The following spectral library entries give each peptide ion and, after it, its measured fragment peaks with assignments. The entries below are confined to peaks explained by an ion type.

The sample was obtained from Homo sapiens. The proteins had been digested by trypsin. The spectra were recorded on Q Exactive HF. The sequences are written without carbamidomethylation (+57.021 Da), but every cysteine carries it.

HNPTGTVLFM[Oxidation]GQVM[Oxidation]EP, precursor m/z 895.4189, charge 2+
110.07 49 H immonium
116.07 36 y1
120.08 25 F immonium
186.09 9 internal GQ
227.10 71 y2-H2O
235.08 9 b2-NH3
247.11 23 internal VM[Oxidation]
249.09 22 internal M[Oxidation]E-CO
252.11 100 b2
259.08 20 internal M[Oxidation]E-H2O
277.09 72 internal M[Oxidation]E
333.12 19 internal M[Oxidation]GQ
376.16 27 internal VM[Oxidation]E
392.15 26 y3
410.72 12 b8++
432.19 15 internal M[Oxidation]GQV
450.21 10 b4
480.20 12 internal FM[Oxidation]GQ
484.26 19 b9++
557.77 18 b10++
590.27 10 b6-H2O
608.28 12 b6
679.35 11 a7
689.34 22 b7-H2O
699.85 17 b13++
707.35 44 b7
802.42 10 b8-H2O
820.43 74 b8
939.51 10 a9
949.48 10 b9-H2O
967.50 51 b9
1050.54 12 b10-CH4SO
1114.54 24 b10
1299.61 30 b12
1398.69 19 b13
ID confidence: almost certain, 99%

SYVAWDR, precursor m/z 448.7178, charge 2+
136.08 31 Y immonium
158.09 7 y1-NH3
159.09 9 W immonium
175.12 42 y1
223.11 100 a2
251.10 25 b2
273.12 5 y2-NH3
290.15 4 y2
459.20 6 y3-NH3
476.22 12 y3
547.26 42 y4
646.33 47 y5
ID confidence: almost certain, 99%

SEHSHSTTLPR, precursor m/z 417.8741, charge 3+
110.07 100 H immonium
158.09 12 y1-NH3
175.12 74 y1
189.09 43 a2
193.13 10 y3++
225.10 37 internal HS
255.15 21 y2-NH3
272.17 36 y2
289.62 15 b5++
354.14 9 b3
385.26 44 y3
486.31 35 y4
509.27 16 y9-H2O++
587.36 20 y5
674.39 29 y6
811.45 20 y7
ID confidence: almost certain, 99%